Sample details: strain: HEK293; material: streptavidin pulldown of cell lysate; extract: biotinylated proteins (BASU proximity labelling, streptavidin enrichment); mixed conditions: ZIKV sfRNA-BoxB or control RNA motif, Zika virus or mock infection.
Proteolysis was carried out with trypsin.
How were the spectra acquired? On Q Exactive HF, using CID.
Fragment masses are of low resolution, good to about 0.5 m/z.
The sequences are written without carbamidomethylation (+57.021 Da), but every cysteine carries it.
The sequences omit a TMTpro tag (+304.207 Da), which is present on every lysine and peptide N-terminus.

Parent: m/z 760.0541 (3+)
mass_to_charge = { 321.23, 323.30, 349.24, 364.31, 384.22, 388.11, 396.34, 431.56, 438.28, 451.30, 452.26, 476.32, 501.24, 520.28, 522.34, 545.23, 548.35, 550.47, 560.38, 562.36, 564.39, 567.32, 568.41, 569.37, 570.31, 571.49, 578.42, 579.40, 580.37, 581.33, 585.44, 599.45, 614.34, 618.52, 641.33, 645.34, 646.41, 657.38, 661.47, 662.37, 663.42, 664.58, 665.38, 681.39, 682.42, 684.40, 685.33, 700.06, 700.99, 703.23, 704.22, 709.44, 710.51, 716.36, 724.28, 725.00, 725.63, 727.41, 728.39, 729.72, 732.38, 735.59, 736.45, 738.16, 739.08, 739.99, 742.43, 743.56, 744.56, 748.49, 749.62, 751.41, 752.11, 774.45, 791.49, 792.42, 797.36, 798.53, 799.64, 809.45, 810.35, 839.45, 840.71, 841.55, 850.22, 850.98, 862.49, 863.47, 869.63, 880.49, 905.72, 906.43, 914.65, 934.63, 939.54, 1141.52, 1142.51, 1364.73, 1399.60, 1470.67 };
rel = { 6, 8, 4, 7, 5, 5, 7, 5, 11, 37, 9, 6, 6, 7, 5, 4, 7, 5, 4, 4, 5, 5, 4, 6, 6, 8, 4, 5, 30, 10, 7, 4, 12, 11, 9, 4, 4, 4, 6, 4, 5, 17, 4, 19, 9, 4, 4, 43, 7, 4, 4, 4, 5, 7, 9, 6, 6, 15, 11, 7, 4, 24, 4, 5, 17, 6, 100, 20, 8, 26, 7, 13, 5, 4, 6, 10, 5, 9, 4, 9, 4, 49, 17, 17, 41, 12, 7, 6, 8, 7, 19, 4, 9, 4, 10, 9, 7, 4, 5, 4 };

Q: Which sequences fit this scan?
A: VDDYSQEWAAQTEK - firm

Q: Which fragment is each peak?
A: 700.06 (b9++), 850.22 (b12++), 451.30 (y1+), 580.37 (y2+), 735.59 (b10++), 681.39 (y3+), 664.58 (b8++), 792.42 (y4-NH3+), 581.33 (y2+ isotope), 809.45 (y4+), 682.42 (y3+ isotope), 914.65 (b13++), 452.26 (y1+ isotope), 1141.52 (b7+), 571.49 (b7++), 1142.51 (b7+ isotope), 862.49 (y5-H2O+), 569.37 (y7++), 791.49 (y4-H2O+), 501.24 (b2-H2O+), 663.42 (y3-H2O+), 797.36 (b4+), 810.35 (y4+ isotope)

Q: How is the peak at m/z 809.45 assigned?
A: Peak at m/z 809.45, assigned y4+: the last 4 residues (QTEK), charge 1+.

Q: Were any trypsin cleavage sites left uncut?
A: None present.

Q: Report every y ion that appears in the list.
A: y1, y2, y3, y4 and y7.

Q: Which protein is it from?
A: DNA-directed RNA polymerase I subunit RPA1 (POLR1A, O95602), residues 1167 to 1180.